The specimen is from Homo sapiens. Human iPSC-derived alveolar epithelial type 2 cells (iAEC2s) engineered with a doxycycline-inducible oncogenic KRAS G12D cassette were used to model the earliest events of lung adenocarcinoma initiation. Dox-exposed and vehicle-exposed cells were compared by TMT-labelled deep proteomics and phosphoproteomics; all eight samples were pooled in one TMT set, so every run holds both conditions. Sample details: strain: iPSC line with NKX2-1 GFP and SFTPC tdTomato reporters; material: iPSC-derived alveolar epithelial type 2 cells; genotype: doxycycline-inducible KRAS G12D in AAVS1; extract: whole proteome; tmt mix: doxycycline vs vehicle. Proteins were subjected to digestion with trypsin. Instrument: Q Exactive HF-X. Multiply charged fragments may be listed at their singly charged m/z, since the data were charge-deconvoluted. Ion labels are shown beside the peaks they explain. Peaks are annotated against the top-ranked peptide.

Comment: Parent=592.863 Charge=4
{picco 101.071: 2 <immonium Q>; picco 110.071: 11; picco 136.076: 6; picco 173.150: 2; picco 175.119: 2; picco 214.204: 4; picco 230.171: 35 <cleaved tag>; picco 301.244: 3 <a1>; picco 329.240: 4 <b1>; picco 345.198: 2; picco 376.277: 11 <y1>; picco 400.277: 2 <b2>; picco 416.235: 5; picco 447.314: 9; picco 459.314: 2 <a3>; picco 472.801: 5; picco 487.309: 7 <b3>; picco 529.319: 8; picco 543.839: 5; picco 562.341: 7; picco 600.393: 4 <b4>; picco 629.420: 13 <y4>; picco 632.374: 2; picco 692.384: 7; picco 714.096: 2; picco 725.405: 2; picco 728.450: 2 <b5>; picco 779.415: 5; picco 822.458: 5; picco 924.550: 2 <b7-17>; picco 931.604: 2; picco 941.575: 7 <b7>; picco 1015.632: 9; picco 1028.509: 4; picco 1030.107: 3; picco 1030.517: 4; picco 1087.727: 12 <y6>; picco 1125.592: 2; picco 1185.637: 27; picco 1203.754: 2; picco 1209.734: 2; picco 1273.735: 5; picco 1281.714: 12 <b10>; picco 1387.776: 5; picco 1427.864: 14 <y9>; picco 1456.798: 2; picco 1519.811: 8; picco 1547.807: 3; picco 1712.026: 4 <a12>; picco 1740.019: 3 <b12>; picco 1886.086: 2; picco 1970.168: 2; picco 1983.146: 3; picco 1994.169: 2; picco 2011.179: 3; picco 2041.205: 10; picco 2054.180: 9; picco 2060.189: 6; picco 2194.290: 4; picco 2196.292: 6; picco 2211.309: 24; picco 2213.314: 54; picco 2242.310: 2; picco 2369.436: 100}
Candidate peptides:
1) [TMT6plex]-VASIQGRPQDTK[TMT6plex]PGVK[TMT6plex], very high
Elemental formula: C96[13C]12H185N26[15N]3O29 | Monoisotopic mass: 2367.4207 Da | Intensity explained: 26% | Bond coverage: 9 of 15 | Protein match: RNA-binding protein 33 (RBM33, Q96EV2) | Position in protein: 949-964